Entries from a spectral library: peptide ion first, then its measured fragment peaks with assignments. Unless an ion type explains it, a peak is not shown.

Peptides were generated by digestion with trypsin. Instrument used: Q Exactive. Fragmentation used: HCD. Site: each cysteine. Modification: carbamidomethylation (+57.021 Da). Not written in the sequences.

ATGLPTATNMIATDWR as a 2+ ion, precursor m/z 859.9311
181.097;14 = internal PT-H2O
199.108;6 = internal PT
212.103;79 = b3-H2O
230.114;14 = b3
252.135;5 = internal PTA-H2O
270.145;6 = internal PTA
344.172;4 = y2-NH3
361.199;100 = y2
577.268;3 = y4
648.314;18 = y5
761.389;14 = y6
892.428;21 = y7
1006.476;19 = y8
1107.526;24 = y9
1178.561;17 = y10
1279.606;18 = y11
1376.660;76 = y12
Posterior probability: 99%

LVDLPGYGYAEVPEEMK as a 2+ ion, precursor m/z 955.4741
185.165;36 = a2
213.160;23 = b2
278.154;4 = y2
318.146;6 = internal PGY
328.187;100 = b3
356.146;36 = internal PEE
375.165;6 = internal PGYG
389.185;16 = y3-H2O
407.194;7 = y3
487.185;15 = internal PEEM
633.291;85 = y5
732.364;18 = y6
849.380;8 = y15++
932.435;5 = y8
1152.542;7 = y10
1469.650;9 = y13
Posterior probability: 90%